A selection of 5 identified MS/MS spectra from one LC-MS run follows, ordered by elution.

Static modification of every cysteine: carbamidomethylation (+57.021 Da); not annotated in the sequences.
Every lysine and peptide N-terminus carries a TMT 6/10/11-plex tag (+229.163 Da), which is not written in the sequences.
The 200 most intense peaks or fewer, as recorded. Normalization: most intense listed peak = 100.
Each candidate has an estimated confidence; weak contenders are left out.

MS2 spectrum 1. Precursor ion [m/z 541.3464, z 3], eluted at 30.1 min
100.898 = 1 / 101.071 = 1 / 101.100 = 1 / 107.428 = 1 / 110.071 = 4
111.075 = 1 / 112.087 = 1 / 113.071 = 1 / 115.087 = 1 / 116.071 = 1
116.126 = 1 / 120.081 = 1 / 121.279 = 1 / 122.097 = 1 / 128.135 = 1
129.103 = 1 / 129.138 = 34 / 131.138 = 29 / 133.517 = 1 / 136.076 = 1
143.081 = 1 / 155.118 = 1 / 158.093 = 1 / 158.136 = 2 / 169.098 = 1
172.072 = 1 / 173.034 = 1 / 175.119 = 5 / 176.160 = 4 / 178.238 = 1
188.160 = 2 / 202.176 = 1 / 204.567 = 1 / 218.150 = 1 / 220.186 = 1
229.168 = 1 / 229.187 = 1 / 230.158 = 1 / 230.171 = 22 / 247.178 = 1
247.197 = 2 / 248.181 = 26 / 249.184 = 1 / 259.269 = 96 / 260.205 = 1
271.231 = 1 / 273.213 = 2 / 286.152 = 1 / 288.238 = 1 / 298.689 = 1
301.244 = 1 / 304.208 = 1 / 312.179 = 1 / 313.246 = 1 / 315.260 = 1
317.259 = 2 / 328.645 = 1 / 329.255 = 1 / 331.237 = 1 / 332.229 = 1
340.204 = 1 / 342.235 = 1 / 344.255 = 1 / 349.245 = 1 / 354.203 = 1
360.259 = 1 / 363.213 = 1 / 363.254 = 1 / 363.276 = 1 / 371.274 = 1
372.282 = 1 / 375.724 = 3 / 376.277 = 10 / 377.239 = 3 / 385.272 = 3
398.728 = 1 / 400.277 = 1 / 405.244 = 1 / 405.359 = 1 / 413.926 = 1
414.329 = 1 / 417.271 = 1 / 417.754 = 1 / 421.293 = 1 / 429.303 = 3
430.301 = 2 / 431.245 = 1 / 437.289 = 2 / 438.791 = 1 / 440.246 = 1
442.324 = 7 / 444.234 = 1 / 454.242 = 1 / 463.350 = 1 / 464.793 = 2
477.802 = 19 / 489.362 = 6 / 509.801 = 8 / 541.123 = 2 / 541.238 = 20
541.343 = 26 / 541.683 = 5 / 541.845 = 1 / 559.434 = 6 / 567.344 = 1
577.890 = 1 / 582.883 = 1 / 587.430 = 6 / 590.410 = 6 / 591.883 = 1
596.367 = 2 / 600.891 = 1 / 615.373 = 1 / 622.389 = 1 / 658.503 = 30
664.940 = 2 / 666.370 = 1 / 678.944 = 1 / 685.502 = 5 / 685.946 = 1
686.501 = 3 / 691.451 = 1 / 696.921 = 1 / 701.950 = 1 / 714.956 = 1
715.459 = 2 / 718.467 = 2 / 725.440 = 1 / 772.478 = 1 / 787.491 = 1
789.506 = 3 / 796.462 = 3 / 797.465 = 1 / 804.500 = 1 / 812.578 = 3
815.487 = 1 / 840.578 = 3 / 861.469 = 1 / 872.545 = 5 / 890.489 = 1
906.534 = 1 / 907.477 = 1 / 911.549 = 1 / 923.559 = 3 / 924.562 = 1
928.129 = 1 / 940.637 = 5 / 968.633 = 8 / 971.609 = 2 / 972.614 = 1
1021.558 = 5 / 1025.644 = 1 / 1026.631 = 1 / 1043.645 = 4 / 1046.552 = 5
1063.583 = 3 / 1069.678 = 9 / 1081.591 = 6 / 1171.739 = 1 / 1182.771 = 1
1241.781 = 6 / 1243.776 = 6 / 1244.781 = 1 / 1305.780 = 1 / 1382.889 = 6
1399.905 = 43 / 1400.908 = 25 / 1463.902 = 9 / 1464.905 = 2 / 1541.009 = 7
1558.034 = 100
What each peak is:
reporter	129.138
a2	658.503
reporter	131.138
intact tag	230.171
y1	376.277
b6-CH4SO	1069.678
y7-NH3++	509.801
b5-CH4SO	968.633
a1	559.434
b1	587.430
y3	590.410
y2	489.362
y6-CH4SO	872.545
y5	789.506
b4-CH4SO	840.578
y4	718.467
y7-CH4SO	971.609
y5-NH3	772.478
b6++	567.344
b3++	417.271
b7-NH3++	615.373
b7-CH4SO	1182.771
reporter	128.135
y7-CH4SO 13C	972.614
imm(Q)	101.071
Peptide call: KVM[Oxidation]AQTIK [high, 90%]
Backbone bonds with an ion: 6 of 7
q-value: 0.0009

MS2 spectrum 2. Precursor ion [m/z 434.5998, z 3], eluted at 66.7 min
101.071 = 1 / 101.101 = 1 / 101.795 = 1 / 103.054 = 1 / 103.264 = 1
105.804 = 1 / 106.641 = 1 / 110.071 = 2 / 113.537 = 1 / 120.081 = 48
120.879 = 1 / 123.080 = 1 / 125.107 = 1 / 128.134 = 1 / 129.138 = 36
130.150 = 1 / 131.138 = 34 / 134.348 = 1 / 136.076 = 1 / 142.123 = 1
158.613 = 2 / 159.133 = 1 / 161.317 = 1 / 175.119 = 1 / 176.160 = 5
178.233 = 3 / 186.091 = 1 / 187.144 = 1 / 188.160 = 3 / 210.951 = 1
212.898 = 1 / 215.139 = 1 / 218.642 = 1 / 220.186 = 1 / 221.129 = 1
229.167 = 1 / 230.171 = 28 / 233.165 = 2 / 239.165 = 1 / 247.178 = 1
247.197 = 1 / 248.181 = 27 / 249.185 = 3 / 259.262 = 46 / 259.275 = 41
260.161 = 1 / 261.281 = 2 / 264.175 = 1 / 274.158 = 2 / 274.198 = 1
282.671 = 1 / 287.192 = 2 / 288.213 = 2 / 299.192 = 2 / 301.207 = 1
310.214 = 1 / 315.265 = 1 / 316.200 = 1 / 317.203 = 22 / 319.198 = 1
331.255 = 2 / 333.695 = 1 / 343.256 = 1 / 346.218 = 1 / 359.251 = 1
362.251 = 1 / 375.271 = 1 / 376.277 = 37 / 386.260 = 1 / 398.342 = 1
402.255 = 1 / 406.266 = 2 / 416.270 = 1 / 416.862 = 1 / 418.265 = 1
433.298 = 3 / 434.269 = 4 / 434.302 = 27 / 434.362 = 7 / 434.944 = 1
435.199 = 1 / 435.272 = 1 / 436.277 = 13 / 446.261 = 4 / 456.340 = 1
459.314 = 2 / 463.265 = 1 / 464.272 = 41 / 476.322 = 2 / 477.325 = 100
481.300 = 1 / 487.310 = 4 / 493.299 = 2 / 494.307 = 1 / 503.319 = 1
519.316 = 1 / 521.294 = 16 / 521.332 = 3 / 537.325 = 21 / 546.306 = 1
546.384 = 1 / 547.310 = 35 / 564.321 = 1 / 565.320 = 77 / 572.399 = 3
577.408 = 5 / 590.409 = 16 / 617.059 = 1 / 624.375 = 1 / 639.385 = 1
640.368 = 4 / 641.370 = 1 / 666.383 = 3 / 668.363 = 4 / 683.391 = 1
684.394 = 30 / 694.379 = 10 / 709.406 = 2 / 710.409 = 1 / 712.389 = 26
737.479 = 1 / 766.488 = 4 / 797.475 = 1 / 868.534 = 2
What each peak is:
y2	477.325
b3	565.320
imm(F)	120.081
b2	464.272
y1	376.277
reporter	129.138
b3-H2O	547.310
reporter	131.138
a4	684.394
intact tag	230.171
b4	712.389
b1	317.203
a3	537.325
y3	590.409
a2	436.277
b4-H2O	694.379
b2-H2O	446.261
y3-H2O	572.399
y3-NH3++	287.192
y2-H2O	459.314
y6++	493.299
reporter	128.134
int(IT)	215.139
int(IT-CO)	187.144
y4	737.479
y2++	239.165
y1-NH3	359.251
Peptide call: SFTFITK [very high, 99%]
Backbone bonds with an ion: 6 of 6
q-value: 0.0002
Protein: Large ribosomal subunit protein uL11 (rplK, Q06796)

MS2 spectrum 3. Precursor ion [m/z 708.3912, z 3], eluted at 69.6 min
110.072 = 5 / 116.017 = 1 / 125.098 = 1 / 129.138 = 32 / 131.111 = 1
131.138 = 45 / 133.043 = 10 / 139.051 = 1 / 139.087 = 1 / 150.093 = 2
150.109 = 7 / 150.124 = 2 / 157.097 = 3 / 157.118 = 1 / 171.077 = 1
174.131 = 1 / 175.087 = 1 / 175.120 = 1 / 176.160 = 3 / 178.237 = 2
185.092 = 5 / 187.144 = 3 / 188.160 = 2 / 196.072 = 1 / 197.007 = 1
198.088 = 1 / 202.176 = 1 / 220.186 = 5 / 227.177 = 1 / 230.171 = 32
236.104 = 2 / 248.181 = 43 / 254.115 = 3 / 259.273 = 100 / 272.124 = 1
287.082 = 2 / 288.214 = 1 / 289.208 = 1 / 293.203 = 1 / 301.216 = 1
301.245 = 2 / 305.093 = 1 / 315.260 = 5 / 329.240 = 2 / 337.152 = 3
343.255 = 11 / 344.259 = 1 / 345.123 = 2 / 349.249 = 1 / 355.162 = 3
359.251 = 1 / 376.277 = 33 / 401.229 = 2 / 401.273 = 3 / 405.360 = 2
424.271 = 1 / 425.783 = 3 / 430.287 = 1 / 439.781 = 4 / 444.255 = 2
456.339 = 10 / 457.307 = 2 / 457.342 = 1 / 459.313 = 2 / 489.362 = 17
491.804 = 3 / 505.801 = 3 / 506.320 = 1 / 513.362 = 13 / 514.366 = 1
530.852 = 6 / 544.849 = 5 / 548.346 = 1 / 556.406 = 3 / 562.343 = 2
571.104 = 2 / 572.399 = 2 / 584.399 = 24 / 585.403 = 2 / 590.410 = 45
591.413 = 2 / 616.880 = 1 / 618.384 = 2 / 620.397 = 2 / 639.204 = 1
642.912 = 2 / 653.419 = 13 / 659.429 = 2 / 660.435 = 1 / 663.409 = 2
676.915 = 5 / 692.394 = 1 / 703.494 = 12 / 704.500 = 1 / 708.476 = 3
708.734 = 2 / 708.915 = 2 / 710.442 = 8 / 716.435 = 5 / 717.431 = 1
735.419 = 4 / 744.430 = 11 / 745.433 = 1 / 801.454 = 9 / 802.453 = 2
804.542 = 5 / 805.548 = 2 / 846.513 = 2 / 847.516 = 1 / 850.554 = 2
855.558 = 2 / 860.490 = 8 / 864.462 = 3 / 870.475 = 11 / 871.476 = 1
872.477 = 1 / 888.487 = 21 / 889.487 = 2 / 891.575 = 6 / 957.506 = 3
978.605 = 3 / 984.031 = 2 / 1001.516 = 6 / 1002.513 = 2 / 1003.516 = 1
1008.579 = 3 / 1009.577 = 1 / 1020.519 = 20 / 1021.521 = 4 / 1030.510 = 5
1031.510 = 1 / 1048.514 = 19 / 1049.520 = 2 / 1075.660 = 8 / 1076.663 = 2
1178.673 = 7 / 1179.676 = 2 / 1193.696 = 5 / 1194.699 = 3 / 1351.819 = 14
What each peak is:
y3	590.410
reporter	131.138
y1	376.277
intact tag	230.171
reporter	129.138
b4	584.399
b7	888.487
a8	1020.519
b8	1048.514
y2	489.362
b3	513.362
y4	703.494
b7-H2O	870.475
b5	744.430
b1	343.255
imm(C(cam))	133.043
b2	456.339
b6	801.454
a7	860.490
y8	1075.660
y6	891.575
y5	804.542
a1	315.260
b8-H2O	1030.510
a5	716.435
a8 13C	1021.521
int(PSS-H2O)	254.115
a4	556.406
y7	978.605
b6 13C	802.453
int(CGS-H2O)	287.082
y8 13C	1076.663
b8 13C	1049.520
b7 13C	889.487
b4 13C	585.403
y3 13C	591.413
y3-H2O	572.399
int(SCP)	345.123
y5 13C	805.548
y1-NH3	359.251
int(CGS)	305.093
b2 13C	457.342
int(PSS)	272.124
b5 13C	745.433
b8-H2O 13C	1031.510
b3 13C	514.366
b7-H2O 13C	871.476
b1 13C	344.259
y4 13C	704.500
Peptide call: LLGACGSCPSSTITLK [very high, 99%]
Backbone bonds with an ion: 15 of 15
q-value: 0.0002
Protein: Putative nitrogen fixation protein YutI (yutI, O32119)

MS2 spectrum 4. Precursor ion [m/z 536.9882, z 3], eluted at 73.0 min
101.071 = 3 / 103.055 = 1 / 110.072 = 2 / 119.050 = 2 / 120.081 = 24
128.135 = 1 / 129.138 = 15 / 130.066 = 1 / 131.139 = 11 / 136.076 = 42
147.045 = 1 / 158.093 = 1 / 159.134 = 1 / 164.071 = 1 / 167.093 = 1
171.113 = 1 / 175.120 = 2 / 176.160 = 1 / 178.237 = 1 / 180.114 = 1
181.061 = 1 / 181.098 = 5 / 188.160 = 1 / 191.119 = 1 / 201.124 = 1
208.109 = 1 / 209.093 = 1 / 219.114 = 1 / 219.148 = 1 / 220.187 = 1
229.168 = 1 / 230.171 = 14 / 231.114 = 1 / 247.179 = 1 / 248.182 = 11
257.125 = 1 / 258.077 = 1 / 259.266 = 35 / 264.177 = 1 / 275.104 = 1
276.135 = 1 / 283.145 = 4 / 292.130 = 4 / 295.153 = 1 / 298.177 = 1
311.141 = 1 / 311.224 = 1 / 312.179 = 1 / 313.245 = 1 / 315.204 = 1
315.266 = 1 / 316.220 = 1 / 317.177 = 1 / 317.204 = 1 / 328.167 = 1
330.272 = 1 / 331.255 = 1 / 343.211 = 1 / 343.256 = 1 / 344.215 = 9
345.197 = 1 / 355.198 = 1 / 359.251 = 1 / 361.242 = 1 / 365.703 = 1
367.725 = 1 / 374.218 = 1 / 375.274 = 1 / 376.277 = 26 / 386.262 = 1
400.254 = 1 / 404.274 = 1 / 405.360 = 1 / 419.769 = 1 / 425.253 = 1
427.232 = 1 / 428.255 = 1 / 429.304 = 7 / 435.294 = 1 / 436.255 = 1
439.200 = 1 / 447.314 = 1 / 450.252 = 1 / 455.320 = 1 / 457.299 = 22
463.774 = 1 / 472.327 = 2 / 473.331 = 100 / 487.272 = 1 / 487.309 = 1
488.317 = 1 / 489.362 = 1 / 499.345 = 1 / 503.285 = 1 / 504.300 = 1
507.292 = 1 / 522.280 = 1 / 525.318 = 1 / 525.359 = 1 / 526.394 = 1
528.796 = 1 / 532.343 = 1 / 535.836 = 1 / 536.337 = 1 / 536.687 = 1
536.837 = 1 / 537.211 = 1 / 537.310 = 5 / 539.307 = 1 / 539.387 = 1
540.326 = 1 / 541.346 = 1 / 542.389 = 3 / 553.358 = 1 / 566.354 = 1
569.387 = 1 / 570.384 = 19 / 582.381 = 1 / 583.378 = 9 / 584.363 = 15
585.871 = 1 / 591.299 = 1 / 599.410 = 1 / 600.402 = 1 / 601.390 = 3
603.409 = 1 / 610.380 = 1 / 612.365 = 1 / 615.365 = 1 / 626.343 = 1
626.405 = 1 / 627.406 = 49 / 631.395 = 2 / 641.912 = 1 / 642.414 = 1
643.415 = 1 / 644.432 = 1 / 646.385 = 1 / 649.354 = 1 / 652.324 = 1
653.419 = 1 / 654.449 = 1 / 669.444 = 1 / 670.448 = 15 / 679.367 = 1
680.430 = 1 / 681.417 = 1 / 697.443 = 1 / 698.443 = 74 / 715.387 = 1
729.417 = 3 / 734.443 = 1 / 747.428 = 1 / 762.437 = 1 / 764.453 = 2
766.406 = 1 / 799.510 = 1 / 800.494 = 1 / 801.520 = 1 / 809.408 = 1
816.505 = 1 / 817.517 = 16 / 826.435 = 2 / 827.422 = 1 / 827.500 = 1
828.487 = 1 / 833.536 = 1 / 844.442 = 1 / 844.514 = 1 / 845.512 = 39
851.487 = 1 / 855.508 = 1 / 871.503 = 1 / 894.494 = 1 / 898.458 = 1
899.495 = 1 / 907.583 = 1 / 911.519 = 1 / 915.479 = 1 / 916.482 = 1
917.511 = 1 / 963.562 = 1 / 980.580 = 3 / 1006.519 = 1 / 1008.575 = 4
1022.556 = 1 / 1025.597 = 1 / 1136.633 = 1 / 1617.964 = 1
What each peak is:
y2	473.331
b5	698.443
b4	627.406
imm(Y)	136.076
b6	845.512
y1	376.277
imm(F)	120.081
b2	457.299
b3	570.384
a6	817.517
a5	670.448
y3-NH3	584.363
reporter	129.138
intact tag	230.171
reporter	131.139
b1	344.215
y3-H2O	583.378
a2	429.304
int(FY-CO)	283.145
int(YQ)	292.130
b7	1008.575
a3	542.389
a7	980.580
y3	601.390
imm(Q)	101.071
y4	764.453
b5-NH3	681.417
int(FY)	311.141
y2-H2O	455.320
a1	316.220
b6-NH3	828.487
y4-NH3	747.428
int(AF-CO)	191.119
b8	1136.633
int(GAF)	276.135
int(AF)	219.114
y1-NH3	359.251
a4	599.410
reporter	128.135
b4-NH3	610.380
y4-NH3++	374.218
int(FYQ)	439.200
y5-NH3	894.494
int(IG)	171.113
y5	911.519
b3-NH3	553.358
y7-NH3	1022.556
b6-H2O	827.500
b5-H2O	680.430
Peptide call: NLIGAFYQPK [very high, 99%]
Backbone bonds with an ion: 9 of 9
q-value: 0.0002
Protein: 3-dehydroquinate synthase (aroB, P31102)

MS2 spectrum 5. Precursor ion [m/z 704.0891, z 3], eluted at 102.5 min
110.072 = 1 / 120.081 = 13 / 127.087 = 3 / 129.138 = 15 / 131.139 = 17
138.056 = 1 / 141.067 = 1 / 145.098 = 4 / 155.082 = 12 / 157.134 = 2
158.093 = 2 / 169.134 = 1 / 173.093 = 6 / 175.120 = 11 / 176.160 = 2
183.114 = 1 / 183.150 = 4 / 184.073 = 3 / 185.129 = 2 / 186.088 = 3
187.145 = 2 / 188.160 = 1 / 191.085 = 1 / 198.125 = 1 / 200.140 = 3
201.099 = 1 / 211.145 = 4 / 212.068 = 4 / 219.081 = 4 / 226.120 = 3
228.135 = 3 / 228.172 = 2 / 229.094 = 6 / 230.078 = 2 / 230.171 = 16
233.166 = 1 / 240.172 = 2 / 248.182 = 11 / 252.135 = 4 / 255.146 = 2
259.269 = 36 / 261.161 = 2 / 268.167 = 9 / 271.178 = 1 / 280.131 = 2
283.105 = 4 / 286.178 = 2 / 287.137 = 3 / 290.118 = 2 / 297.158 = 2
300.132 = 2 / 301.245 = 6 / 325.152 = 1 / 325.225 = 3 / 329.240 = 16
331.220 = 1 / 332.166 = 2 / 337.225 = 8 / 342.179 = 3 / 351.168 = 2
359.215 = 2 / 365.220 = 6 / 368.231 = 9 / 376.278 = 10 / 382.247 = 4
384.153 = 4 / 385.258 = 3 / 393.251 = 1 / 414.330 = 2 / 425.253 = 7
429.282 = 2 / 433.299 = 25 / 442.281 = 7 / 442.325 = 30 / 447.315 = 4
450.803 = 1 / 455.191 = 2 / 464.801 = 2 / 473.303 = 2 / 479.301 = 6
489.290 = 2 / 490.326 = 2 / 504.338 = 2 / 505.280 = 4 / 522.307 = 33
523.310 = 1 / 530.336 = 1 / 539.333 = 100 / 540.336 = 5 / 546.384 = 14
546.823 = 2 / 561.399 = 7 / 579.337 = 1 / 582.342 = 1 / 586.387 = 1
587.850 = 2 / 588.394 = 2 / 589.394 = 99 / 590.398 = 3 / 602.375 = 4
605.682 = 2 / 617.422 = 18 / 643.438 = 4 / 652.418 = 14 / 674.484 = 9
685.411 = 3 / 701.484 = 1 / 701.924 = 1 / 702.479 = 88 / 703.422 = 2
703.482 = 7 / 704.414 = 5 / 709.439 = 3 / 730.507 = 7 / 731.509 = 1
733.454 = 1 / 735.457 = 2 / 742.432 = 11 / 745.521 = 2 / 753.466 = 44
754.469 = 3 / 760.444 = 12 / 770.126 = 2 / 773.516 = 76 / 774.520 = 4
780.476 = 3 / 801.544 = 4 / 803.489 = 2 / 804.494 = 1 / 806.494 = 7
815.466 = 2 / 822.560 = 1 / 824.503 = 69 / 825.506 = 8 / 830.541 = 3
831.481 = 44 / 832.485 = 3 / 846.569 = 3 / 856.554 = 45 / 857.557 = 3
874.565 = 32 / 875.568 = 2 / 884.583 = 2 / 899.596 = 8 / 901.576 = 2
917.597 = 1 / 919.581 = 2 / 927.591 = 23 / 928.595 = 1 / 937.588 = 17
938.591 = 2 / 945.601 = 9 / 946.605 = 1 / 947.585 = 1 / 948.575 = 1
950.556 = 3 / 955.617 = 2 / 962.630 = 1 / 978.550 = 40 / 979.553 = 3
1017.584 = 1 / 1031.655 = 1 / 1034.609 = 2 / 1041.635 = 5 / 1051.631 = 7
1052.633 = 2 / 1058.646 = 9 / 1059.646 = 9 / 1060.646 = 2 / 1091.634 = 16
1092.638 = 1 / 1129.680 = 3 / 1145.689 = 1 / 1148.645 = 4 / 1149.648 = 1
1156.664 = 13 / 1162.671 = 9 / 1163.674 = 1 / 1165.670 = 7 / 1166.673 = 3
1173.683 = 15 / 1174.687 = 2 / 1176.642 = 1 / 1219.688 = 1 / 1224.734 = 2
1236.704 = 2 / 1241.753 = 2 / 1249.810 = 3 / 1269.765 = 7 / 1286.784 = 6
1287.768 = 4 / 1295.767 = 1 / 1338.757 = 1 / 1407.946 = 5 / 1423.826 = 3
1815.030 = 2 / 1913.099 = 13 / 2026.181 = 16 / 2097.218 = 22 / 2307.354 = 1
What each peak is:
y5	539.333
b3	589.394
b4	702.479
b5	773.516
y8	824.503
b6-H2O	856.554
y7	753.466
y5-NH3	522.307
b6	874.565
b2	442.325
b7-H2O	927.591
reporter	131.139
y9	937.588
intact tag	230.171
b1	329.240
reporter	129.138
b9	1173.683
y6	652.418
b9-NH3	1156.664
imm(F)	120.081
int(PG)	155.082
y1	175.120
b8	1059.646
int(IPG)	268.167
y3-NH3	368.231
b7	945.601
a4	674.484
y8 13C	825.506
y10	1051.631
y4	442.281
b4 13C	703.482
a3	561.399
y4-NH3	425.253
y11	1165.670
y8-H2O	806.494
a1	301.245
b10	1286.784
int(AT)	173.093
int(NN)	229.094
int(IPGP)	365.220
y5 13C	540.336
b8-H2O	1041.635
int(IP-CO)	183.150
b5 13C	774.520
int(AT-CO)	145.098
y11-NH3	1148.645
int(IP)	211.145
int(PGP)	252.135
y3	385.258
b3 13C	590.398
int(NL-CO)	200.140
y7 13C	754.469
y11 13C	1166.673
int(PG-CO)	127.087
int(AN)	186.088
a6	846.569
b6-H2O 13C	857.557
int(NNL)	342.179
int(TAN)	287.137
int(NL)	228.135
a2	414.330
y9-H2O	919.581
a5	745.521
b9 13C	1174.687
b6 13C	875.568
int(LF)	261.161
y10-NH3	1034.609
y9 13C	938.591
int(IA)	185.129
int(IA-CO)	157.134
int(IAT)	286.178
y1-NH3	158.093
int(ANN)	300.132
y10 13C	1052.633
y12	1236.704
y7-H2O	735.457
b8 13C	1060.646
int(LF-CO)	233.166
b7 13C	946.605
y5-NH3 13C	523.310
a8	1031.655
y2-NH3	271.178
int(NN-CO)	201.099
a9	1145.689
y11-NH3 13C	1149.648
b7-H2O 13C	928.595
y12-NH3	1219.688
Peptide call: VLFIATANNLATIPGPLR [very high, 99%]
Backbone bonds with an ion: 16 of 17
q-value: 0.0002
Protein: Lon protease 1 (lon1, P37945)

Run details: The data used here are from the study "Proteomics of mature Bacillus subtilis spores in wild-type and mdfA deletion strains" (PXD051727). Sampled organism(s): Bacillus subtilis PY79. Peptides were generated by digestion with trypsin. The mass spectrometer used for acquisition was Orbitrap Fusion.